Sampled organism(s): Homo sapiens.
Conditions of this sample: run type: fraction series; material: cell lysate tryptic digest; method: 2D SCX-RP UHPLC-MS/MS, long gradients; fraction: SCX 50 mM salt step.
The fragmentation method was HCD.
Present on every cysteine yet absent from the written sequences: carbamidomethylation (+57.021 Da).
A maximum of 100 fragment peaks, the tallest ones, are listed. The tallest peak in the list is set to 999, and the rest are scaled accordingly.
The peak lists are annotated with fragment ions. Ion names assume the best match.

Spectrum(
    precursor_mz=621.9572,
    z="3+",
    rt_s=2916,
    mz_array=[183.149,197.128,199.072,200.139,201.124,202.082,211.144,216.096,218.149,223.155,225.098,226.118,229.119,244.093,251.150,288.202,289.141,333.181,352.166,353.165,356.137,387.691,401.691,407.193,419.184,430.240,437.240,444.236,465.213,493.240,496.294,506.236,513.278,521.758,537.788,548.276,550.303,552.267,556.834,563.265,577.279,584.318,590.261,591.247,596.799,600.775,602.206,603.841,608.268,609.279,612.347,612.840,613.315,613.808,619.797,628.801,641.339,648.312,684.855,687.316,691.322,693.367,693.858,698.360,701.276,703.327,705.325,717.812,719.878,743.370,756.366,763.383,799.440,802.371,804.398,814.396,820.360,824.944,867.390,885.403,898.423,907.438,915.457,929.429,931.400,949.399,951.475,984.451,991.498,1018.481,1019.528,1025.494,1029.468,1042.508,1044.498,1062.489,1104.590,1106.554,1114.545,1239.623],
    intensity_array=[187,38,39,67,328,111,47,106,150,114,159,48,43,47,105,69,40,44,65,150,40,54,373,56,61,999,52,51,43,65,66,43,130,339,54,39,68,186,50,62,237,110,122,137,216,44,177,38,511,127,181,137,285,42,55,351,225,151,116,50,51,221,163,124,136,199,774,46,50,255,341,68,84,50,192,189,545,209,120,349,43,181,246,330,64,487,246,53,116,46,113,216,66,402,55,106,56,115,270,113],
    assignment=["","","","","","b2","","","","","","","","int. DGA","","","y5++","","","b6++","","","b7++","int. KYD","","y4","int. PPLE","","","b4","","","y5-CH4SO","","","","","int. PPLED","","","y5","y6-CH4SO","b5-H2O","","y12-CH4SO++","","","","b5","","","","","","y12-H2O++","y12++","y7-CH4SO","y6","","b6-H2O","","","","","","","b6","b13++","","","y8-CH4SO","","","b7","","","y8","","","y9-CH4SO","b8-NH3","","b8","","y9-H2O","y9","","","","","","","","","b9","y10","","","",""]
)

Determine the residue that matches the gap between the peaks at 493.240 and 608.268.
The residue mass of aspartate (D) is 115.027, which matches the gap of 115.028.

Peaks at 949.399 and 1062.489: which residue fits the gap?
Here the gap is 113.090, a match for leucine or isoleucine (L/I) with its residue mass of 113.084.

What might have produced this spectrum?
SNKYDPPLEDGAM(ox)PSAR
Match probability: 0.99

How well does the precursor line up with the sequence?
The deviation from the calculated m/z of 621.9562 is +1.6 ppm.

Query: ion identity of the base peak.
The peak at m/z 430.240 belongs to y4, i.e. the last 4 residues (PSAR), charge 1+.

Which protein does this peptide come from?
F-actin-capping protein subunit beta (CAPZB, P47756), residues 76 to 92.